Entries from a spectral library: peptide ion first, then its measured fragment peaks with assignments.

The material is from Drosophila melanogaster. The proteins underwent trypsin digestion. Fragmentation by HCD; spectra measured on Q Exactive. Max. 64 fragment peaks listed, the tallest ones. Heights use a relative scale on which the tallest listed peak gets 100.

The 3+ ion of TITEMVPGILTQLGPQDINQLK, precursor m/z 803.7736
m/z 101.071, intensità 26 imm. Q
m/z 102.055, intensità 10 imm. E
m/z 104.053, intensità 13 imm. M
m/z 110.072, intensità 12
m/z 120.081, intensità 25
m/z 127.087, intensità 10 int PG-CO
m/z 129.102, intensità 23 y1-H2O
m/z 130.086, intensità 14 y1-NH3
m/z 136.076, intensità 32
m/z 143.118, intensità 17 int GI-CO
m/z 147.113, intensità 26 y1
m/z 155.081, intensità 21 int PG
m/z 159.092, intensità 12
m/z 169.134, intensità 14
m/z 171.113, intensità 16 int GI
m/z 173.129, intensità 9
m/z 175.119, intensità 9
m/z 187.144, intensità 100 a2
m/z 197.128, intensità 20 b2-H2O
m/z 201.123, intensità 15
m/z 203.103, intensità 19 int TE-CO
m/z 215.139, intensità 49 b2
m/z 226.118, intensità 12 int PQ
m/z 230.113, intensità 15 int TQ
m/z 231.097, intensità 31 int TE
m/z 240.170, intensità 9
m/z 242.150, intensità 10 int QL
m/z 260.196, intensità 12 y2
m/z 268.165, intensità 31 int PGI
m/z 298.176, intensità 11 b3-H2O
m/z 325.186, intensità 14
m/z 341.145, intensità 14 int PQD
m/z 343.195, intensità 10
m/z 351.202, intensità 9
m/z 362.137, intensità 22 int TEM
m/z 381.248, intensità 16 int PGIL
m/z 398.167, intensità 11 int GPQD
m/z 427.220, intensità 12 b4-H2O
m/z 445.229, intensità 11 b4
m/z 461.206, intensità 10 int TEMV
m/z 464.286, intensità 22
m/z 478.263, intensità 27 y8^2
m/z 482.297, intensità 10 int PGILT
m/z 502.301, intensità 22 y4
m/z 558.259, intensità 15 b5-H2O
m/z 576.269, intensità 14 b5
m/z 610.356, intensità 18 int PGILTQ
m/z 615.385, intensità 15 y5
m/z 657.328, intensità 19 b6-H2O
m/z 675.343, intensità 12 b6
m/z 704.411, intensità 33
m/z 705.427, intensità 10
m/z 723.441, intensità 12
m/z 730.416, intensità 17 y6
m/z 817.487, intensità 9
m/z 841.444, intensità 11 y7-NH3
m/z 858.466, intensità 9 y7
m/z 867.984, intensità 9 y16^2
m/z 868.497, intensità 11
m/z 927.455, intensità 9
m/z 942.502, intensità 14 b9
m/z 955.524, intensità 44 y8
m/z 1012.543, intensità 70 y9
m/z 1125.624, intensità 20 y10
P(correct): 0.99